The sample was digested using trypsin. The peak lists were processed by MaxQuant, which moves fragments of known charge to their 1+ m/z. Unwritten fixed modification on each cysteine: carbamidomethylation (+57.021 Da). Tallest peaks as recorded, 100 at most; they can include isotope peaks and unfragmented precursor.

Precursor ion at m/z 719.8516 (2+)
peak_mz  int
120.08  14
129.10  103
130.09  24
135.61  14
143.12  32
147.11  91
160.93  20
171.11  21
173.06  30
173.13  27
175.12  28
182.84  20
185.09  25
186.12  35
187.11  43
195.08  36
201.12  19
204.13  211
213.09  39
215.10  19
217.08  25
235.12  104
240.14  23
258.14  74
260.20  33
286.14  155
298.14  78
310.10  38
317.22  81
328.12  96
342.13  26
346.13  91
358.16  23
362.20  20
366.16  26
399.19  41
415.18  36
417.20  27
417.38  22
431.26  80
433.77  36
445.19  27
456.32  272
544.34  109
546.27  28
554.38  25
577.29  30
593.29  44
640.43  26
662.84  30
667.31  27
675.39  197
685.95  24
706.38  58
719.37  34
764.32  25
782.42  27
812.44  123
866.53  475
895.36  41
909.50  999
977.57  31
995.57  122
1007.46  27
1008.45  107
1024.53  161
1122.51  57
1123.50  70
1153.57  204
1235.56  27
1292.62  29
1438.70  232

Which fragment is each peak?
y1 (147.11); y2 (204.13); y3 (317.22); y4 (431.26); y5 (544.34); y6 (675.39); y7 (812.44); y8 (909.50); y9 (1024.53); y10 (1153.57); y10²⁺ (577.29); b2 (173.06); b3 (286.14); b4 (415.18); b7 (764.32); b8 (895.36); b9 (1008.45); b11 (1235.56); y1-H2O (129.10); y1-NH3 (130.09); y2-H2O (186.12); y2-NH3 (187.11); a3 (258.14); p (1438.70); internal GL-CO (143.12); internal GL (171.11); internal DP-CO (185.09); internal DP (213.09); internal PH (235.12); internal EDP (342.13); internal LED (358.16); internal PHM (366.16); internal PHMLN (593.29)

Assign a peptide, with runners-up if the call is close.
DGLEDPHMLNLGK
Match probability: 99%

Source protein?
Pre-rRNA-processing protein TSR1 homolog (LOC113502382, A0A7E5WGA3, Trichoplusia ni), residues 301 to 313.

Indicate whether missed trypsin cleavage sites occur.
No missed sites.